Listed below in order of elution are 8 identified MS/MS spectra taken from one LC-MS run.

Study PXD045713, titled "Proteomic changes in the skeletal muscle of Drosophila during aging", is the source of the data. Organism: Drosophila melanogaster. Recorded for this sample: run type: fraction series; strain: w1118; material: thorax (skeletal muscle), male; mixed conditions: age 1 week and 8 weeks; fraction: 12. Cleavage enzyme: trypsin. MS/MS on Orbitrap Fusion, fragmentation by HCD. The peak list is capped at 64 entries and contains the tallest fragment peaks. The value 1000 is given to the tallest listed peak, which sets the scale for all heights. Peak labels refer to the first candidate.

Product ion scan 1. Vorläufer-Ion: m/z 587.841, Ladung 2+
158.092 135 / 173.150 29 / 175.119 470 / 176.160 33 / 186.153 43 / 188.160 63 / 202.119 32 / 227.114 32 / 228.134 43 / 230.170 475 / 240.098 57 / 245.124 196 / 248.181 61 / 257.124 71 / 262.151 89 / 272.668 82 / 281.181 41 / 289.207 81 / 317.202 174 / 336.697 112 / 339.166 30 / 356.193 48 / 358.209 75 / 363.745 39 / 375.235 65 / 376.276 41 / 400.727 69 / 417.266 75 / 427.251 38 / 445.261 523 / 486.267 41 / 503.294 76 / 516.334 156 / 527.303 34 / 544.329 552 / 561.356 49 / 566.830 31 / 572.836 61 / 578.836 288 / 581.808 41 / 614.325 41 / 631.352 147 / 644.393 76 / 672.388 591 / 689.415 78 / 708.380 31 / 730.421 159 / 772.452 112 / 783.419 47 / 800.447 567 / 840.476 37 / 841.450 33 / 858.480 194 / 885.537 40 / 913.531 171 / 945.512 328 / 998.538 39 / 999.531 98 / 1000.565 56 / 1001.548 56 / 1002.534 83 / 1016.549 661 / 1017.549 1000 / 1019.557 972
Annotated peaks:
175.12,y1+
262.15,y2+
375.24,y3+
503.29,y4+
631.35,y5+
730.42,y6+
858.48,y7+
317.20,b1+
445.26,b2+
544.33,b3+
672.39,b4+
800.45,b5+
913.53,b6+
1000.57,b7+
158.09,y1-NH3+
245.12,y2-NH3+
358.21,y3-NH3+
486.27,y4-NH3+
614.33,y5-NH3+
840.48,y7-H2O+
841.45,y7-NH3+
427.25,b2-H2O+
527.30,b3-NH3+
783.42,b5-NH3+
289.21,a1+
417.27,a2+
516.33,a3+
644.39,a4+
772.45,a5+
885.54,a6+
578.84,prec-H2O++
228.13,int. QV
257.12,int. QQ
356.19,int. QVQ
230.17,intact tag
Sequence: (tmt)-SQVQQLSR
How sure: 0.99
Lower-ranked matches: nothing close
Matched intensity: 58%

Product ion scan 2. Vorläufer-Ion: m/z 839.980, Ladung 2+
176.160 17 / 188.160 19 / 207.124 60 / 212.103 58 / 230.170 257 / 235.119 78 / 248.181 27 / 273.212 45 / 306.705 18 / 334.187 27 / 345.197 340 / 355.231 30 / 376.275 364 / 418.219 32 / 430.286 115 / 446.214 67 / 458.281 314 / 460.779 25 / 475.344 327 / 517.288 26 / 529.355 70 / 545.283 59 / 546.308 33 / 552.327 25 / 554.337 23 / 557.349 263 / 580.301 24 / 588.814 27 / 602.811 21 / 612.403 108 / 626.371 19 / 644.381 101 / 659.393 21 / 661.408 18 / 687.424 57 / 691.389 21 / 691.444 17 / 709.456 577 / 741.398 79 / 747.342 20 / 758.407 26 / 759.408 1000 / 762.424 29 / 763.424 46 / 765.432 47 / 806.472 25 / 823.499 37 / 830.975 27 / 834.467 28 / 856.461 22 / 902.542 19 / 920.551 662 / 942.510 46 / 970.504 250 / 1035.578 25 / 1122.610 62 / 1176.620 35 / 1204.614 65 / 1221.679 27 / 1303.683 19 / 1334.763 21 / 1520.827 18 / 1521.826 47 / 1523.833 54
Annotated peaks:
376.28,y1+
475.34,y2+
612.40,y3+
709.46,y4+
823.50,y5+
920.55,y6+
460.78,y6++
1035.58,y7+
1122.61,y8+
1221.68,y9+
1334.76,y10+
345.20,b1+
458.28,b2+
557.35,b3+
644.38,b4+
759.41,b5+
856.46,b6+
970.50,b7+
1204.61,b9+
602.81,b9++
1303.68,b10+
691.44,y4-H2O+
806.47,y5-NH3+
626.37,b4-H2O+
741.40,b5-H2O+
430.29,a2+
529.36,a3+
942.51,a7+
1176.62,a9+
830.98,prec-H2O++
207.12,int. PH-CO
212.10,int. PN
235.12,int. PH
334.19,int. PHV
446.21,int. PNPH
545.28,int. PNPHV
230.17,intact tag
Sequence: (tmt)-DLVSDPNPHVK(tmt)
How sure: 0.99
Lower-ranked matches: nothing close
Matched intensity: 88%
Source protein: Serine/threonine-protein phosphatase PP2A 65 kDa regulatory subunit (Pp2A-29B, P36179)
Protein's organism: Drosophila melanogaster

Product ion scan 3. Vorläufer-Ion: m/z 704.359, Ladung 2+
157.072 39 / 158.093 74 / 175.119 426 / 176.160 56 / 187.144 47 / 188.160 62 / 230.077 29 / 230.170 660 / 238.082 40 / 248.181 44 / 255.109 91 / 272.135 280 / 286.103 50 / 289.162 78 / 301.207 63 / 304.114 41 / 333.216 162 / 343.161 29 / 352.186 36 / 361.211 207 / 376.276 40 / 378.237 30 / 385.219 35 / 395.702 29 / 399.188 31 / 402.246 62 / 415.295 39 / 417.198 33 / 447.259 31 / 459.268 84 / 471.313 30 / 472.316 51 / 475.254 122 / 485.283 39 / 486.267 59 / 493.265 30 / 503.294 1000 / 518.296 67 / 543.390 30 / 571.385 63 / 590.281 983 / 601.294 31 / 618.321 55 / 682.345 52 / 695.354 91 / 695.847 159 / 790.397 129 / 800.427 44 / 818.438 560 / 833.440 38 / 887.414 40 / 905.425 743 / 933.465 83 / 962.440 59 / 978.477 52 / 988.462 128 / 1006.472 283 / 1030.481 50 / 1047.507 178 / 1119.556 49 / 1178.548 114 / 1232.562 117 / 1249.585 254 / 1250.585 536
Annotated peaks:
175.12,y1+
289.16,y2+
402.25,y3+
503.29,y4+
618.32,y5+
818.44,y7+
933.47,y8+
1047.51,y9+
361.21,b1+
475.25,b2+
590.28,b3+
790.40,b5+
905.43,b6+
1006.47,b7+
1119.56,b8+
158.09,y1-NH3+
272.14,y2-NH3+
385.22,y3-NH3+
485.28,y4-H2O+
486.27,y4-NH3+
601.29,y5-NH3+
800.43,y7-H2O+
1030.48,y9-NH3+
887.41,b6-H2O+
988.46,b7-H2O+
333.22,a1+
447.26,a2+
978.48,a7+
695.35,prec-H2O++
695.85,prec-NH3++
230.08,int. ND
286.10,int. SDT-H2O
304.11,int. SDT
343.16,int. NDI
417.20,int. ISDT
230.17,intact tag
Sequence: (tmt)-MNDISDTINR
How sure: 0.99
Lower-ranked matches: nothing close
Matched intensity: 77%
Source protein: LD24308p (orion, Q9W3M4)
Protein's organism: Drosophila melanogaster

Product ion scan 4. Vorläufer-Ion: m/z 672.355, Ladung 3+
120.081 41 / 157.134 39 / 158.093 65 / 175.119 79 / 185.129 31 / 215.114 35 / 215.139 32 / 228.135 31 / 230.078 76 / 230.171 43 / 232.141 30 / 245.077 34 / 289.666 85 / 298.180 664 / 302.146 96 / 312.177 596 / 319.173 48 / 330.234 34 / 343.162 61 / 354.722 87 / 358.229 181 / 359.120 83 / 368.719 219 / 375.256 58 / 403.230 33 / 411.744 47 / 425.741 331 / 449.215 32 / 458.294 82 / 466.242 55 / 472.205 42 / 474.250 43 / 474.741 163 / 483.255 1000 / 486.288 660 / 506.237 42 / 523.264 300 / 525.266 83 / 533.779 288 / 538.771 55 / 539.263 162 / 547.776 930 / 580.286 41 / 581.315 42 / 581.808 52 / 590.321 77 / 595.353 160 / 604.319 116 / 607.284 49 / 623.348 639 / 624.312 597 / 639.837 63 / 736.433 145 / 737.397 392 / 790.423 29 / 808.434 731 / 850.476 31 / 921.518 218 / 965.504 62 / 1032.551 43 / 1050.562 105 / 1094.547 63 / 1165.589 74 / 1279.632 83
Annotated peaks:
175.12,y1+
232.14,y2+
319.17,y3+
466.24,y4+
523.26,y5+
624.31,y6+
737.40,y7+
808.43,y8+
921.52,y9+
1050.56,y10+
1165.59,y11+
1279.63,y12+
358.23,b1+
486.29,b2+
623.35,b3+
312.18,b3++
736.43,b4+
368.72,b4++
850.48,b5+
425.74,b5++
965.50,b6+
483.26,b6++
1094.55,b7+
547.78,b7++
604.32,b8++
639.84,b9++
158.09,y1-NH3+
215.11,y2-NH3+
302.15,y3-NH3+
449.22,y4-NH3+
506.24,y5-NH3+
607.28,y6-NH3+
790.42,y8-H2O+
1032.55,y10-H2O+
474.25,b6-H2O++
474.74,b6-NH3++
538.77,b7-H2O++
539.26,b7-NH3++
330.23,a1+
458.29,a2+
595.35,a3+
157.13,int. IA-CO
185.13,int. IA
215.14,int. IT
228.14,int. LN
230.08,int. ND
245.08,int. DE
343.16,int. LND
359.12,int. NDE
472.21,int. LNDE
120.08,immonium F
230.17,intact tag
Sequence: (tmt)-QQHLNDEIAITGFSGR
How sure: 0.99
Lower-ranked matches: nothing close
Matched intensity: 86%

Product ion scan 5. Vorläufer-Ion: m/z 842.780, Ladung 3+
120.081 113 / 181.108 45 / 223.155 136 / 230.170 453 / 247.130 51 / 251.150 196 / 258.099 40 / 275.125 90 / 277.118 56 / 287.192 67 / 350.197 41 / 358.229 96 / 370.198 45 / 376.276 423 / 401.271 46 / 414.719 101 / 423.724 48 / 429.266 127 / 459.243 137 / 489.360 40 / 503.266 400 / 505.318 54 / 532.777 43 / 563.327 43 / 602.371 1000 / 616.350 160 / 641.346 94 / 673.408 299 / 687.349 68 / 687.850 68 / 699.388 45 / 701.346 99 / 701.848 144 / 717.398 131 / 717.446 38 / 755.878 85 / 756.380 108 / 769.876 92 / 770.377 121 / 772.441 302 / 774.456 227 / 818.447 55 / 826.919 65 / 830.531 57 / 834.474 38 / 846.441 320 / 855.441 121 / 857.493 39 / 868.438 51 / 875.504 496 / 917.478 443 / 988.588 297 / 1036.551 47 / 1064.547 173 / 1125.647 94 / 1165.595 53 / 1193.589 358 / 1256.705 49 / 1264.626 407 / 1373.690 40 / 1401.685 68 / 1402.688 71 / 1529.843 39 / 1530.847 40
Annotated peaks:
376.28,y1+
505.32,y2+
602.37,y3+
673.41,y4+
774.46,y5+
875.50,y6+
988.59,y7+
1125.65,y8+
563.33,y8++
287.19,b1+
503.27,b3+
616.35,b4+
717.40,b5+
846.44,b6+
917.48,b7+
1064.55,b8+
1193.59,b9+
1264.63,b10+
1401.69,b11+
701.35,b11++
769.88,b12++
857.49,y6-H2O+
699.39,b5-H2O+
818.45,a6+
1036.55,a8+
1165.60,a9+
1373.69,a11+
223.16,int. HL-CO
247.13,int. HH-CO
251.15,int. HL
275.13,int. HH
277.12,int. FE
120.08,immonium F
230.17,intact tag
701.85,b11++ isotope
770.38,b12++ isotope
1402.69,b11+ isotope
Sequence: (tmt)-GTDITEAFEAHHLTTAPEK(tmt)
How sure: 0.99
Lower-ranked matches: nothing close
Matched intensity: 78%
Source protein: Cytochrome b5-related protein (Cyt-b5-r, P19967)
Protein's organism: Drosophila melanogaster

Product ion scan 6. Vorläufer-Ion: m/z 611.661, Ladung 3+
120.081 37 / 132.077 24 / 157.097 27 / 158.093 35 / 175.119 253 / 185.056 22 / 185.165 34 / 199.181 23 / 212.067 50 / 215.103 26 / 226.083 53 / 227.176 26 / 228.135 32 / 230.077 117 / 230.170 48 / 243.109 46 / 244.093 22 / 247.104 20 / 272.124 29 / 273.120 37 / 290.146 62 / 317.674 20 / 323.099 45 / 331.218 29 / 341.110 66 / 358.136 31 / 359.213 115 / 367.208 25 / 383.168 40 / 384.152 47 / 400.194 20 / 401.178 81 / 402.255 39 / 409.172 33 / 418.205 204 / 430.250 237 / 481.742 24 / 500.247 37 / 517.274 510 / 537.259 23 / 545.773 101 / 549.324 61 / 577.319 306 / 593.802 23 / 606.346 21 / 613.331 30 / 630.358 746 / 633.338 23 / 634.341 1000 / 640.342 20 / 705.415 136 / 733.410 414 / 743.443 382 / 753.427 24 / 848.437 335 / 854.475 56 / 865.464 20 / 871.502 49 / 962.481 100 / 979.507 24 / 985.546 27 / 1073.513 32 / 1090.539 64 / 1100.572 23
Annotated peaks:
175.12,y1+
290.15,y2+
418.21,y3+
517.27,y4+
630.36,y5+
743.44,y6+
871.50,y7+
985.55,y8+
1100.57,y9+
359.21,b1+
430.25,b2+
577.32,b3+
634.34,b4+
733.41,b5+
848.44,b6+
962.48,b7+
1090.54,b8+
158.09,y1-NH3+
273.12,y2-NH3+
400.19,y3-H2O+
401.18,y3-NH3+
500.25,y4-NH3+
613.33,y5-NH3+
854.48,y7-NH3+
1073.51,b8-NH3+
331.22,a1+
402.26,a2+
549.32,a3+
606.35,a4+
705.42,a5+
157.10,int. GV
199.18,int. LL-CO
215.10,int. VD
227.18,int. LL
228.14,int. VQ
230.08,int. DN
243.11,int. NQ
244.09,int. QD
272.12,int. GVD
358.14,int. DNQ
120.08,immonium F
230.17,intact tag
Sequence: (tmt)-EAFGVDNQLLVQDR
How sure: 0.99
Lower-ranked matches: nothing close
Matched intensity: 89%
Source protein: Glucosidase II subunit alpha (GCS2alpha, Q7KMM4)
Protein's organism: Drosophila melanogaster

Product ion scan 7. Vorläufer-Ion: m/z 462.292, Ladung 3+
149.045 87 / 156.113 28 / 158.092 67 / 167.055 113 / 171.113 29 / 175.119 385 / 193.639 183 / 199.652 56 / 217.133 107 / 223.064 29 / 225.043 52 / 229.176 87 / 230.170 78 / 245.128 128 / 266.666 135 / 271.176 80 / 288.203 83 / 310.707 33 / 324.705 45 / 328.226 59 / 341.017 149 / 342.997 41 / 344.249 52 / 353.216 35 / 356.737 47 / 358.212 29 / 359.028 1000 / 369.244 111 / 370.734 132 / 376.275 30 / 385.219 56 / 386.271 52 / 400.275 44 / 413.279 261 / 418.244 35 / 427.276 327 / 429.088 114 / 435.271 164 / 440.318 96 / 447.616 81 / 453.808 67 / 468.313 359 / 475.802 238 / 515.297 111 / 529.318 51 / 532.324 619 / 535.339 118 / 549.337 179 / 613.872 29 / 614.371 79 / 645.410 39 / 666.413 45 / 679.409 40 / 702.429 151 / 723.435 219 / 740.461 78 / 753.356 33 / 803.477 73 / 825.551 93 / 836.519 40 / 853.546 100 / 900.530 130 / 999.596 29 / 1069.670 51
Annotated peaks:
175.12,y1+
288.20,y2+
435.27,y3+
532.32,y4+
266.67,y4++
645.41,y5+
702.43,y6+
803.48,y7+
900.53,y8+
999.60,y9+
386.27,b1+
193.64,b1++
740.46,b5+
370.73,b5++
853.55,b6+
427.28,b6++
475.80,b7++
549.34,b8++
158.09,y1-NH3+
271.18,y2-NH3+
418.24,y3-NH3+
515.30,y4-NH3+
468.31,b2-NH3+
666.41,b4-NH3+
723.44,b5-NH3+
836.52,b6-NH3+
825.55,a6+
171.11,int. GL
217.13,int. PF-CO
245.13,int. PF
358.21,int. LPF
230.17,intact tag
Sequence: (tmt)-RVPTGLPFIR
How sure: 0.99
Lower-ranked matches: nothing close
Matched intensity: 59%
Source protein: Protein-S-isoprenylcysteine O-methyltransferase (Icmt, Q9VU37)
Protein's organism: Drosophila melanogaster

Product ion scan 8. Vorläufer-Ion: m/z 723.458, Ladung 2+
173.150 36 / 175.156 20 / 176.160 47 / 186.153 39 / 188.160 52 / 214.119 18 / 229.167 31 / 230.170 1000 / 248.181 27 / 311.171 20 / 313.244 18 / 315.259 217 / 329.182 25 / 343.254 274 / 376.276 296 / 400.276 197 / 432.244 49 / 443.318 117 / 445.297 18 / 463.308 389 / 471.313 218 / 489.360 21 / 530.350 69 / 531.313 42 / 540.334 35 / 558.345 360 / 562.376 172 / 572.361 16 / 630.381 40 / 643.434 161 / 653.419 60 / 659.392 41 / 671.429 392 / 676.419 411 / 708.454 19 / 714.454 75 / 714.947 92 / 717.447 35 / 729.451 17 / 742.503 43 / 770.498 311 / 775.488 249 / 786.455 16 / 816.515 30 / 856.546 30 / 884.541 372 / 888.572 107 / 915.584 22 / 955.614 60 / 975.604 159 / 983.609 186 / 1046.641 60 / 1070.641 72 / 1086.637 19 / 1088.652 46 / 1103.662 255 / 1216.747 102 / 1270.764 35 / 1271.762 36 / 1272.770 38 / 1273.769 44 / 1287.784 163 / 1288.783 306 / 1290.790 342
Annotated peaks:
376.28,y1+
463.31,y2+
562.38,y3+
676.42,y4+
775.49,y5+
888.57,y6+
975.60,y7+
1046.64,y8+
1103.66,y9+
343.25,b1+
400.28,b2+
471.31,b3+
558.35,b4+
671.43,b5+
770.50,b6+
884.54,b7+
983.61,b8+
1070.64,b9+
445.30,y2-H2O+
659.39,y4-NH3+
1086.64,y9-NH3+
540.33,b4-H2O+
653.42,b5-H2O+
315.26,a1+
443.32,a3+
530.35,a4+
643.43,a5+
742.50,a6+
856.55,a7+
955.61,a8+
714.45,prec-H2O++
714.95,prec-NH3++
214.12,int. VN
329.18,int. GASL
230.17,intact tag
Sequence: (tmt)-LGASLVNVSK(tmt)
How sure: 0.99
Lower-ranked matches: nothing close
Matched intensity: 79%
Source protein: Lipid droplet defective, isoform E (ldd, X2JG15)
Protein's organism: Drosophila melanogaster